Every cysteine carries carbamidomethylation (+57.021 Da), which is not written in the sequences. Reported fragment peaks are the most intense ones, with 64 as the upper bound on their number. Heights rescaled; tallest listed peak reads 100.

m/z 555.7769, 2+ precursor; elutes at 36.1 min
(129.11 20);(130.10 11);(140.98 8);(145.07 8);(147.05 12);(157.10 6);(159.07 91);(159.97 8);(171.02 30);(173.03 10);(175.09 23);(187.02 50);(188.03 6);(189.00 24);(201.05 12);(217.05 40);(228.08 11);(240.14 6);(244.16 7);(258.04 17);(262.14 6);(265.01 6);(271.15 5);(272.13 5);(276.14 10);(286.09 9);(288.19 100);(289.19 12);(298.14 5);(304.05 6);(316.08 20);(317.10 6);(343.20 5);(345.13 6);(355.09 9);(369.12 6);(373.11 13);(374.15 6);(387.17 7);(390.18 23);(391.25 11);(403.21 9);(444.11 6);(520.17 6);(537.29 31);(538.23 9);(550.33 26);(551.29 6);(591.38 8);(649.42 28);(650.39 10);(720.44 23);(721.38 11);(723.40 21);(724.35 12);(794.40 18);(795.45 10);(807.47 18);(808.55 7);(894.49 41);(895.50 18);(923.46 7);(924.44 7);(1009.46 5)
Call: TDSSAVFDIR
Posterior probability: 99%
Modified residues: none
Formula: C47H75N13O18
Calculated monoisotopic mass: 1109.5353 Da
Precursor mass error: +3.5 ppm
Intensity explained: 44%
Backbone bonds with an ion: 9 of 9
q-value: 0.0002
Precursor neutral mass: 1109.539 Da
Fragment assignments: 175.09 y1 | 288.19 y2 | 403.21 y3 | 550.33 y4 | 649.42 y5 | 720.44 y6 | 807.47 y7 | 894.49 y8 | 1009.46 y9 | 217.05 b2 | 304.05 b3 | 157.10 y1-H2O | 271.15 y2-NH3 | 286.09 b3-H2O | 373.11 b4-H2O | 444.11 b5-H2O | 189.00 a2 | 276.14 a3 | 551.29 y4+i | 650.39 y5+i | 721.38 y6+i | 808.55 y7+i | 895.50 y8+i

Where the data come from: Source organism: Sus scrofa domesticus. Experimental condition: strain: Yorkshire; material: seminal plasma extracellular vesicles; extract: ultracentrifugation-isolated vesicles, urea lysis, FASP trypsin digest. Enzyme: trypsin. Peptides were fragmented with HCD and the spectra were recorded on Orbitrap Fusion. Expect fragment mass errors of up to 0.5 m/z.